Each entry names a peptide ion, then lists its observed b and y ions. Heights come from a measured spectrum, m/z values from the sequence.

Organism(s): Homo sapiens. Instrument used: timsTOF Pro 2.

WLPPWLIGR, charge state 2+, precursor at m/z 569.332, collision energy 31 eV
345.2245 36 y3+
458.3085 100 y4+
494.2762 10 b4+
644.3879 72 y5+
741.4406 41 y6+
838.4934 74 y7+

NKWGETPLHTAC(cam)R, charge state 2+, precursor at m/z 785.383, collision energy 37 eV
429.2245 34 b3+
507.2344 100 y4+
615.2885 27 b5+
644.2933 68 y5+
716.3362 49 b6+
854.4301 84 y7+
955.4778 15 y8+
1063.5320 34 b9+
1141.5419 89 y10+
1164.5796 14 b10+
1327.6212 65 y11+
1395.6473 18 b12+

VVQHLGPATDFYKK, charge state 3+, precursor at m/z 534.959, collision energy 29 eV
275.2078 52 y2+
327.2027 20 b3+
438.2711 10 y3+
464.2616 42 b4+
485.2556 24 y8++
513.7664 39 y9++
577.3456 51 b5+
585.3395 32 y4+
634.3671 100 b6+
638.8379 41 y11++
700.3665 55 y5+
752.4014 54 y13++
801.4141 45 y6+
872.4512 28 y7+
969.5040 19 y8+
1026.5255 12 y9+
1139.6095 20 y10+
1165.6000 45 b11+
1276.6685 17 y11+

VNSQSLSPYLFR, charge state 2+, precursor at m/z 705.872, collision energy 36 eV
301.1506 69 b3+
322.1874 77 y2+
429.2092 57 b4+
435.2714 12 y3+
516.2413 42 b5+
598.3348 48 y4+
695.3875 100 y5+
782.4196 93 y6+
895.5036 39 y7+
982.5356 32 y8+
1110.5942 50 y9+
1197.6262 92 y10+
1311.6692 52 y11+

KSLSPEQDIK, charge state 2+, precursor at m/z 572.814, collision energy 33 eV
375.2238 55 y3+
503.2824 100 y4+
632.3250 22 y5+
729.3777 51 y6+
770.4043 75 b7+
816.4098 80 y7+
929.4938 20 y8+
1016.5259 20 y9+

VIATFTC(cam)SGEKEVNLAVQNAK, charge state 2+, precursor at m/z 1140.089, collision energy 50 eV
332.1928 32 y3+
385.2445 32 b4+
460.2514 53 y4+
532.3130 100 b5+
559.3198 10 y5+
630.3569 52 y6+
857.4839 10 y8+
956.5524 48 y9+
1066.4874 21 b10+
1194.5824 26 b11+
1213.6899 50 y11+
1422.6934 12 b13+

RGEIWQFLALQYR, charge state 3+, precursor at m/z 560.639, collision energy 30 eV
321.6715 26 b5++
338.1823 10 y2+
343.1725 100 b3+
456.2565 92 b4+
466.2408 96 y3+
579.3250 96 y4+
642.3358 62 b5+
650.3621 90 y5+
763.4461 43 y6+
770.3944 25 b6+
910.5145 39 y7+
917.4628 89 b7+
1030.5469 26 b8+

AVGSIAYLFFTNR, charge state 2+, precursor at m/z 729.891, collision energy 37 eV
289.1619 61 y2+
315.1663 23 b4+
390.2096 41 y3+
428.2504 36 b5+
499.2875 22 b6+
537.2780 100 y4+
684.3464 99 y5+
797.4304 40 y6+
960.4938 51 y7+
1031.5309 96 y8+
1144.6150 10 y9+
1231.6470 51 y10+
1288.6685 10 y11+

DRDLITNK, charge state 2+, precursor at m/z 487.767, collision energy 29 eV
261.1557 25 y2+
362.2034 55 y3+
387.1623 52 b3+
475.2875 18 y4+
500.2463 90 b4+
613.3304 100 b5+
703.3985 22 y6+
714.3781 72 b6+
828.4210 45 b7+

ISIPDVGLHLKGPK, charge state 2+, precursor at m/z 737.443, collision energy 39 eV
542.3661 74 y5+
679.4250 42 y6+
849.5305 67 y8+
948.5989 86 y9+
1160.6786 100 y11+

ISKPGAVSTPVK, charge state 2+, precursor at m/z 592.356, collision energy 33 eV
343.2340 62 y3+
426.2711 36 b4+
444.2816 16 y4+
483.2926 43 b5+
531.3137 38 y5+
701.4192 32 y7+
740.4301 19 b8+
758.4407 47 y8+
855.4935 100 y9+
983.5884 21 y10+
1037.5990 8 b11+
1070.6205 8 y11+

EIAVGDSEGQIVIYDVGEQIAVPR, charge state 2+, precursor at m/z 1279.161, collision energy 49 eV
272.1717 46 y2+
371.2401 100 y3+
413.2395 44 b4+
442.2773 34 y4+
555.3613 25 y5+
683.4199 19 y6+
801.3625 48 b8+
812.4625 19 y7+
869.4839 67 y8+
968.5524 11 y9+
986.4425 9 b10+
1083.5793 16 y10+
1099.5266 41 b11+
1198.5950 9 b12+
1246.6426 20 y11+
1311.6791 23 b13+
1359.7267 10 y12+
1458.7952 10 y13+
1589.7693 10 b15+

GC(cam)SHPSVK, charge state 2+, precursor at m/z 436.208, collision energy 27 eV
333.2133 65 y3+
430.2660 96 y4+
442.1503 45 b4+
539.2031 37 b5+
567.3250 76 y5+
626.2351 49 b6+
654.3569 100 y6+
725.3035 48 b7+